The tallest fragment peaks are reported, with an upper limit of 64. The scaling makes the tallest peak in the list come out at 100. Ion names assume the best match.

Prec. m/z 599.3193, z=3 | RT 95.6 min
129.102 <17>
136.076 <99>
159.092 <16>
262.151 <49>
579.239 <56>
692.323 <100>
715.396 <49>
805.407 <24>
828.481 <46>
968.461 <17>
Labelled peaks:
| m/z | ion |
|---|---|
| 136.08 | immonium Y |
| 262.15 | y2 |
| 579.24 | y5 |
| 692.32 | y6 |
| 715.40 | b7 |
| 805.41 | y7 |
| 828.48 | b8 |
| 968.46 | y8 |
Peptide: KDLASTVIYLISDDSR [probable]
Mods: none
Elemental formula: C78H130N20O28
Precursor error: -0.2 ppm
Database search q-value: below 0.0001

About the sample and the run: The material is from Solanum lycopersicum. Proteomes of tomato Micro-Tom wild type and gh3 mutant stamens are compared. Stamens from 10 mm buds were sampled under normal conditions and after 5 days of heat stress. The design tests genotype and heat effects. Sample details: strain: Micro-Tom; material: stamens from 10 mm floral buds. The digesting enzyme was trypsin. Spectra were acquired on Q Exactive.